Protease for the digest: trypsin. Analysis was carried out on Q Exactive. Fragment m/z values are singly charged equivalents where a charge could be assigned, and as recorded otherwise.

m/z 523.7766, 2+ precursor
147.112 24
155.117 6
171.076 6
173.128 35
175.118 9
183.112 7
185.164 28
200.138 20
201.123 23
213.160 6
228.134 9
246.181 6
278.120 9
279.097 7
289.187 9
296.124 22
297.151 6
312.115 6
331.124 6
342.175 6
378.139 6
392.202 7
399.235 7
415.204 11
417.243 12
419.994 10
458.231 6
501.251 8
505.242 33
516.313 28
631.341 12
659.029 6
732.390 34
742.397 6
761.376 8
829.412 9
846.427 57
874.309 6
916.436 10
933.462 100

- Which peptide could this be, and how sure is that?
  1) LSNTDVQAAK (99%)

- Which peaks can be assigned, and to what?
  {"y1": 147.112, "a2": 173.128, "b2-H2O": 183.112, "y2-H2O": 200.138, "b2": 201.123, "int VQ": 228.134, "y3": 289.187, "b3-H2O": 297.151, "int NTD": 331.124, "y4-H2O": 399.235, "y8-NH3++": 415.204, "y4": 417.243, "y9-H2O++": 458.231, "y5": 516.313, "y6": 631.341, "y7": 732.390, "b8": 829.412, "y8": 846.427, "y9-NH3": 916.436, "y9": 933.462}

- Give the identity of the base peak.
  m/z: 933.462 | Ion: y9 | Description: the last 9 residues (SNTDVQAAK), charge 1+

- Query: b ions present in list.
  b2 and b8.

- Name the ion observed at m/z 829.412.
  The ion b8 gives the peak at m/z 829.412; it corresponds to the first 8 residues (LSNTDVQA), charge 1+.

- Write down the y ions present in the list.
  y1, y3, y4, y5, y6, y7, y8 and y9.